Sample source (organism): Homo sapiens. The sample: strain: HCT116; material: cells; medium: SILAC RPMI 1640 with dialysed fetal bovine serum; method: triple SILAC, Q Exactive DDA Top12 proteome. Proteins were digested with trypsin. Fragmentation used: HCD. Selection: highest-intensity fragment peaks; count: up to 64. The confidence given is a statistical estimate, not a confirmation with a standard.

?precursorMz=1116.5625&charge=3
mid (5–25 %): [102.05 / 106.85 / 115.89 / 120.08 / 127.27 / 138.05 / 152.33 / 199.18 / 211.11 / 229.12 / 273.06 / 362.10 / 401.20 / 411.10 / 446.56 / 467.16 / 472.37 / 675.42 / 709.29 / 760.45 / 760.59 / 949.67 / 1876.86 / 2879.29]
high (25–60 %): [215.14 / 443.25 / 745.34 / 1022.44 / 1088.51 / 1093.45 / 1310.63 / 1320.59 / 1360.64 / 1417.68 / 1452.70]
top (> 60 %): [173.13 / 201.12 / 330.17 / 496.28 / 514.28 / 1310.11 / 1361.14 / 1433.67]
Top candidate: SIELALTSQDIAEVTQTLLNLAEFMEHSDK as its M+1 isotope
Conf.: 85%
Next best: something else 15%
Modified residues: none | Elemental formula: C145H236N36O52S | Intensity explained: 65% | Taxon: Homo sapiens | Measured neutral mass: 3346.666 Da (M+1 peak) | Residues the ladder does not order: S1-I2, S8-L18, N20-L21, E23-K30
Ions assigned: 102.05 is imm E, 120.08 is imm F, 173.13 is a2, 201.12 is b2, 215.14 is int LT, 229.12 is int DI, 330.17 is b3, 401.20 is int AEVT, 443.25 is b4, 496.28 is b5-H2O, 514.28 is b5, 1022.44 is y8, 1093.45 is y9, 1310.11 is y23^2+, 1320.59 is y11, 1360.64 is y24^2+, 1361.14 is y24^2+ isotope, 1433.67 is y12, 1452.70 is y26^2+